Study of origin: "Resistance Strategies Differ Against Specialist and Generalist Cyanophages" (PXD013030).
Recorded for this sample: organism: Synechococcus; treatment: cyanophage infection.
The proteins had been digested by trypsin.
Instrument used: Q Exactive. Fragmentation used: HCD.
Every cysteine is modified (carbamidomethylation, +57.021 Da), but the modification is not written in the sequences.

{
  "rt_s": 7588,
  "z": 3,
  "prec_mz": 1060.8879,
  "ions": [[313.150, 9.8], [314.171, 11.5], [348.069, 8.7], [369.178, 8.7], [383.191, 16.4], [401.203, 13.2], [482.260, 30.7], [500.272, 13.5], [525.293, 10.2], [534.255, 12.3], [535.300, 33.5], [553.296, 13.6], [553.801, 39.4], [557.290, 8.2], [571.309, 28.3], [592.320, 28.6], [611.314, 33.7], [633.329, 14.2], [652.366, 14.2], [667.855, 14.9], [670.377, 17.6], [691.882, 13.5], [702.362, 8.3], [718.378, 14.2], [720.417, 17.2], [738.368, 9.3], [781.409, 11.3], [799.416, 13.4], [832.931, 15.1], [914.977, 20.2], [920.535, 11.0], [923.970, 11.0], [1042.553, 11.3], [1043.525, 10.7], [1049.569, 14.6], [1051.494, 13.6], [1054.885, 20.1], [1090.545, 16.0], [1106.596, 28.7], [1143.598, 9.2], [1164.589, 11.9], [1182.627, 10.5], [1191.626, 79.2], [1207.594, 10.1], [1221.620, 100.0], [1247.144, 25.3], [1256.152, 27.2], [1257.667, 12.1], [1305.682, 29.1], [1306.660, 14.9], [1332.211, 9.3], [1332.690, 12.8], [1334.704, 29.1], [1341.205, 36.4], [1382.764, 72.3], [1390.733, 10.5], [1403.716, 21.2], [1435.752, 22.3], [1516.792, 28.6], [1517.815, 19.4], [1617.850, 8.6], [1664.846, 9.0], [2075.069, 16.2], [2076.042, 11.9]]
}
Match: unassigned